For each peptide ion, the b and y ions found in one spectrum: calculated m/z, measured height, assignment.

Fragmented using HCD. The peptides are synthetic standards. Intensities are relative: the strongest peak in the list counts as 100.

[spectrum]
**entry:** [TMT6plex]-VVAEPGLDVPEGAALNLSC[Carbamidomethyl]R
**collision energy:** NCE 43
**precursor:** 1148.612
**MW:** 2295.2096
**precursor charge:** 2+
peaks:
175.119 [15][y(1)+] 329.239 [100][b(1)+] 335.150 [4][y(2)+]
422.182 [6][y(3)+] 428.307 [74][b(2)+] 499.344 [57][b(3)+]
535.266 [7][y(4)+] 628.387 [43][b(4)+] 649.309 [5][y(5)+]
725.440 [2][b(5)+] 762.393 [4][y(6)+] 782.461 [5][b(6)+]
833.430 [4][y(7)+] 895.545 [2][b(7)+] 904.467 [2][y(8)+]
961.488 [17][y(9)+] 1010.572 [13][b(8)+] 1090.531 [1][y(10)+]
1109.640 [4][b(9)+] 1187.584 [20][y(11)+] 1286.652 [30][y(12)+]
1401.679 [2][y(13)+] 1571.785 [2][y(15)+] 1668.837 [7][y(16)+]

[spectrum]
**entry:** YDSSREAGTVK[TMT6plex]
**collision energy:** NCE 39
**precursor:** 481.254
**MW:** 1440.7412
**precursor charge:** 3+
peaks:
238.176 [2][y(2)++] 279.098 [10][b(2)+] 376.276 [74][y(1)+]
475.344 [29][y(2)+] 495.301 [3][y(7)++] 538.817 [11][y(8)++]
576.392 [6][y(3)+] 582.333 [100][y(9)++] 633.413 [13][y(4)+]
639.846 [84][y(10)++] 704.450 [7][y(5)+] 738.305 [3][b(6)+]
833.493 [4][y(6)+] 866.364 [6][b(8)+] 967.412 [2][b(9)+]

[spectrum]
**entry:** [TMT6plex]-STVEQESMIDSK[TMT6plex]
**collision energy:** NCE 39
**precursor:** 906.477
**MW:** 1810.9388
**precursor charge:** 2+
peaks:
317.202 [27][b(1)+] 376.276 [20][y(1)+] 418.250 [45][b(2)+]
463.308 [100][y(2)+] 517.318 [28][b(3)+] 578.335 [24][y(3)+]
646.361 [33][b(4)+] 691.419 [12][y(4)+] 774.419 [18][b(5)+]
822.459 [6][y(5)+] 903.462 [18][b(6)+] 909.491 [12][y(6)+]
990.494 [13][b(7)+] 1038.534 [4][y(7)+] 1121.535 [7][b(8)+]
1166.592 [4][y(8)+] 1234.619 [3][b(9)+] 1295.635 [4][y(9)+]
1349.646 [6][b(10)+]

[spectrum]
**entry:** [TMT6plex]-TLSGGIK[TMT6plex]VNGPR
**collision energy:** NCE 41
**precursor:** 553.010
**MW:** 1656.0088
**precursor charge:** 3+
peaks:
175.119 [97][y(1)+] 272.172 [14][y(2)+] 329.193 [19][y(3)+]
331.218 [59][b(1)+] 443.236 [19][y(4)+] 444.302 [26][b(2)+]
531.334 [19][b(3)+] 535.338 [11][y(8)++] 542.305 [18][y(5)+]
558.363 [100][b(7)++] 563.848 [13][y(9)++] 588.355 [16][b(4)+]
607.364 [37][y(10)++] 645.377 [58][b(5)+] 663.906 [45][y(11)++]
664.919 [37][b(9)++] 693.429 [13][b(10)++] 758.461 [23][b(6)+]
899.562 [8][y(6)+] 1126.689 [15][y(9)+] 1213.721 [23][y(10)+]

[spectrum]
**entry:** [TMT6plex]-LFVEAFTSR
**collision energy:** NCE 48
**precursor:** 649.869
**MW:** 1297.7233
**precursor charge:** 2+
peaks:
175.119 [89][y(1)+] 262.151 [24][y(2)+] 343.254 [98][b(1)+]
363.199 [14][y(3)+] 490.323 [96][b(2)+] 510.267 [8][y(4)+]
581.304 [43][y(5)+] 589.391 [60][b(3)+] 710.347 [10][y(6)+]
718.434 [100][b(4)+] 789.471 [39][b(5)+] 809.415 [7][y(7)+]
936.539 [3][b(6)+] 956.484 [15][y(8)+]

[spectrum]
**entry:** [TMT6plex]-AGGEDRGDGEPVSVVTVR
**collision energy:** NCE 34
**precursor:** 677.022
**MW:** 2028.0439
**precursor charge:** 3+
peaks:
175.119 [43][y(1)+] 494.238 [100][b(8)++] 544.293 [29][b(4)+]
587.270 [71][b(10)++] 659.320 [29][b(5)+] 660.404 [14][y(6)+]
685.331 [14][b(12)++] 685.873 [29][y(13)++] 728.847 [29][b(13)++]
743.386 [43][y(14)++] 778.381 [29][b(14)++] 827.915 [14][b(15)++]
856.525 [57][y(8)+] 864.929 [14][y(17)++] 878.439 [14][b(16)++]
1042.589 [43][y(10)+]

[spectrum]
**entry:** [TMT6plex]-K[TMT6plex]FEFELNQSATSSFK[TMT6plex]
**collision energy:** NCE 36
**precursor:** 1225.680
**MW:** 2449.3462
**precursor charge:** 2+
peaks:
376.276 [100][y(1)+] 523.344 [39][y(2)+] 587.428 [90][b(1)+]
610.376 [34][y(3)+] 697.408 [37][y(4)+] 798.456 [48][y(5)+]
863.539 [55][b(3)+] 869.493 [24][y(6)+] 956.525 [27][y(7)+]
1084.584 [27][y(8)+] 1139.650 [70][b(5)+] 1198.627 [28][y(9)+]
1252.734 [27][b(6)+] 1311.711 [28][y(10)+] 1366.777 [23][b(7)+]
1494.836 [19][b(8)+] 1587.822 [18][y(12)+]